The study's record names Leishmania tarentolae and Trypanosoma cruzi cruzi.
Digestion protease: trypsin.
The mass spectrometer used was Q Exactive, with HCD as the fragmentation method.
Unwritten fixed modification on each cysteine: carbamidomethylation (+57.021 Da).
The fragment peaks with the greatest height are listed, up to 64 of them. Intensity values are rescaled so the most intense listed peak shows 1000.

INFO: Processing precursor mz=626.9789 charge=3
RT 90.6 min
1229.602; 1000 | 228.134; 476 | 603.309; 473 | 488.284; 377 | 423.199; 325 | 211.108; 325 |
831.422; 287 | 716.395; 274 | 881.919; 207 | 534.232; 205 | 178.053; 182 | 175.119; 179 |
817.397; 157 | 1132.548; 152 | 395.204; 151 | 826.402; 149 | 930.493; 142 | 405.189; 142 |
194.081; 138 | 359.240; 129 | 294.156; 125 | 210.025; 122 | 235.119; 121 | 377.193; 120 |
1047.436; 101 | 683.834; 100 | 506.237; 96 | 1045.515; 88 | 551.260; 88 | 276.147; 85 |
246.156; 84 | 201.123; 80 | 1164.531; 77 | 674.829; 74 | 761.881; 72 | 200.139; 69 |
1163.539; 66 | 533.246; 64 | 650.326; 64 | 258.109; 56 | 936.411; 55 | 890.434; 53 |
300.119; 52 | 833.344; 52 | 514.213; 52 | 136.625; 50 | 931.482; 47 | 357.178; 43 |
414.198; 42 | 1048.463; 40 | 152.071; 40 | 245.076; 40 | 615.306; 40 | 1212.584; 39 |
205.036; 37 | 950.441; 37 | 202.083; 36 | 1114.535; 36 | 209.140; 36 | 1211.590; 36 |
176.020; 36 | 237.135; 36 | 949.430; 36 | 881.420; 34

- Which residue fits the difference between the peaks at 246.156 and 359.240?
  The distance between the peaks is 113.084, which fits the residue mass of leucine or isoleucine (L/I), 113.084.

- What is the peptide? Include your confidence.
  - VQEGVHPSDVDIDELAR, 0.99

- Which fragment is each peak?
  175.119	y1
200.139	a2
209.140	internal-VH-CO
211.108	b2-NH3
228.134	b2
235.119	internal-HP
237.135	internal-VH
245.076	internal-DE
246.156	y2
258.109	internal-QE
294.156	internal-GVH
300.119	internal-PSD
357.178	b3
359.240	y3
414.198	b4
423.199	internal-EGVH
488.284	y4
514.213	internal-PSDVD
603.309	y5
615.306	y11^2
650.326	b6
674.829	y12-H2O^2
683.834	y12^2
716.395	y6
761.881	y14^2
817.397	b15^2
826.402	y15^2
831.422	y7
881.420	y16-H2O^2
881.919	y16-NH3^2
890.434	y16^2
930.493	y8
949.430	b9
950.441	b9+i
1045.515	y9
1114.535	y10-H2O
1132.548	y10
1163.539	b11
1211.590	y11-H2O
1212.584	y11-NH3
1229.602	y11

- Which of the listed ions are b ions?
  b2, b3, b4, b6, b9, b11 and b15.